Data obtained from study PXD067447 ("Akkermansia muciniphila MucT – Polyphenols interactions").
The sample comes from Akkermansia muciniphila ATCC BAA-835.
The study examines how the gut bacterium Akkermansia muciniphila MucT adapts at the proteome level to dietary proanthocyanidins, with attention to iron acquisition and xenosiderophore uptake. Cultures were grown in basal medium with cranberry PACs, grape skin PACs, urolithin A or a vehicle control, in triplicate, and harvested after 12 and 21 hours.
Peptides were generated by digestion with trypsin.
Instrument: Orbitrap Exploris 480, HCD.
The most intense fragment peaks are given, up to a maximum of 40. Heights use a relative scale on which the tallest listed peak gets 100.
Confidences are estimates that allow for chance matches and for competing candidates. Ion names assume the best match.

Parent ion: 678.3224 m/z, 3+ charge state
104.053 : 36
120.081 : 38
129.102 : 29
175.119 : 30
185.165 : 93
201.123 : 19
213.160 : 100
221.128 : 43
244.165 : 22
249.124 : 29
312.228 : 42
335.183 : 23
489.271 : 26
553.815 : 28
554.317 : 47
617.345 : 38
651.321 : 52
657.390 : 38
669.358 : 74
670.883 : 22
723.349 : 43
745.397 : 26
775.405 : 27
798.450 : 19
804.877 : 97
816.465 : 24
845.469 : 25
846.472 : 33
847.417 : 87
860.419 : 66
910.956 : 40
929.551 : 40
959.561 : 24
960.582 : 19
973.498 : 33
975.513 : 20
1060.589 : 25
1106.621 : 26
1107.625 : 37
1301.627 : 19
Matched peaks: y2 244.165 | y6 669.358 | y6(2+) 335.183 | y1-H2O 129.102 | M immonium 104.053 | F immonium 120.081
Candidate peptides:
1) MNFHLSFTTGNNPEQAPK - 0.60
Observed mass: 2031.945 Da
Apparently also in the isolation window: VIVIYGSPNDKPFMEPAR/3 at m/z 678.35, with y1 175.119 | b2 213.160 | b3 312.228 | y7 847.417 | y8 975.513 | y11 1301.627